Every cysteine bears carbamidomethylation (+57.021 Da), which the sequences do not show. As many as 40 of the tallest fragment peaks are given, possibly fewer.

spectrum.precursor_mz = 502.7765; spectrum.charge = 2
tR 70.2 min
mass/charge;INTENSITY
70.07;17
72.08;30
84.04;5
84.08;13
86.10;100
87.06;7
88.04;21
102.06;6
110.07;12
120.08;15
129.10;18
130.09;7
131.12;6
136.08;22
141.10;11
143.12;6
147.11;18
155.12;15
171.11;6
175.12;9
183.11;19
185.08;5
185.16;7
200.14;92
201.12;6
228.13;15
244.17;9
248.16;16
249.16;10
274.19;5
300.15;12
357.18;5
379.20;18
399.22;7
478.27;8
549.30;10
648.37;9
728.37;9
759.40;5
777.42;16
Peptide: NIEVAVMTK
Conf.: confident
Precursor mass error: +1.2 ppm
Measured neutral mass: 1003.538 Da
Order not shown by the fragments: N1-I2
Matched peaks: 147.11 is y1, 248.16 is y2, 379.20 is y3, 478.27 is y4, 549.30 is y5, 648.37 is y6, 777.42 is y7, 228.13 is b2, 357.18 is b3, 129.10 is y1-H2O, 130.09 is y1-NH3, 759.40 is y7-H2O, 87.06 is a1, 200.14 is a2, 143.12 is VA-CO internal, 171.11 is VA internal, 300.15 is EVA internal, 399.22 is EVAV internal, 72.08 is imm(V), 84.04 is imm(E-H2O), 84.08 is imm(K-NH3), 86.10 is imm(L/I), 102.06 is imm(E)

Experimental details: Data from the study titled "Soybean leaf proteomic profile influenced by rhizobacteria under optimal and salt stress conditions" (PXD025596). The sample under study is from Glycine max. Soybean seeds were inoculated with the rhizobacteria Rhizobium sp. SL42, Hydrogenophaga sp. SL48, or both, with or without Bradyrhizobium japonicum, and grown under optimal or 150 mM NaCl conditions. Leaf proteomes were compared between inoculated and control plants to study growth promotion and salt stress responses. The sample: material: leaf; setting: growth chamber, vermiculite; time: 28 days after planting. Peptides were produced with trypsin as the protease. Acquired on Q Exactive HF.